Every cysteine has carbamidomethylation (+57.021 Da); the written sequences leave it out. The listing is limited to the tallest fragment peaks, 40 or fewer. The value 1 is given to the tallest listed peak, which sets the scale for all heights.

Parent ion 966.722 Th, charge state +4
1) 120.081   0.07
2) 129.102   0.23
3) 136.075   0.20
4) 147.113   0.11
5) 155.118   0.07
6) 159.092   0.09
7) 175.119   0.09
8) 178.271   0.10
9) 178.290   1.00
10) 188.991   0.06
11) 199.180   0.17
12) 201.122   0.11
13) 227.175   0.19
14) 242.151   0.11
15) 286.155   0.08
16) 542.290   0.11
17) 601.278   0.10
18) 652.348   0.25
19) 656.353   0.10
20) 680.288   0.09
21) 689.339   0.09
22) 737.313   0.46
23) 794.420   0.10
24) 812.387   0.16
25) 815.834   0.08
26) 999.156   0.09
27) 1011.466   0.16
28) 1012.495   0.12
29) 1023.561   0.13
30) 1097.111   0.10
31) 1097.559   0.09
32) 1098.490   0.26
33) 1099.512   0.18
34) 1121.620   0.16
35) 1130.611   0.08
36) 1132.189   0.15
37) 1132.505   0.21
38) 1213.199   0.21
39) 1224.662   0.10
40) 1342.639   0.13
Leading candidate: DLDKAITVSSALQAGVVWVNCYMMLSAQCPFGGFK
P(correct): 0.60
Other possibilities: none found
Neutral mass: 3862.859 Da
Peak annotations:
1) 120.081   0.07 imm F
2) 129.102   0.23 y_1-H2O
3) 136.075   0.20 imm Y
4) 147.113   0.11 y_1
5) 155.118   0.07 unknown
6) 159.092   0.09 imm W
7) 175.119   0.09 unknown
8) 178.271   0.10 unknown
9) 178.290   1.00 unknown
10) 188.991   0.06 unknown
11) 199.180   0.17 unknown
12) 201.122   0.11 a_2
13) 227.175   0.19 unknown
14) 242.151   0.11 unknown
15) 286.155   0.08 unknown
16) 542.290   0.11 b_11-H2O++
17) 601.278   0.10 unknown
18) 652.348   0.25 y_6
19) 656.353   0.10 b_6
20) 680.288   0.09 unknown
21) 689.339   0.09 unknown
22) 737.313   0.46 unknown
23) 794.420   0.10 unknown
24) 812.387   0.16 y_7
25) 815.834   0.08 unknown
26) 999.156   0.09 unknown
27) 1011.466   0.16 y_9
28) 1012.495   0.12 unknown
29) 1023.561   0.13 unknown
30) 1097.111   0.10 unknown
31) 1097.559   0.09 unknown
32) 1098.490   0.26 y_10
33) 1099.512   0.18 unknown
34) 1121.620   0.16 unknown
35) 1130.611   0.08 unknown
36) 1132.189   0.15 unknown
37) 1132.505   0.21 unknown
38) 1213.199   0.21 unknown
39) 1224.662   0.10 unknown
40) 1342.639   0.13 y_12

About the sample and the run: Sample species: Mus musculus. Protease used: trypsin. Data were collected with HCD fragmentation on LTQ Orbitrap Elite.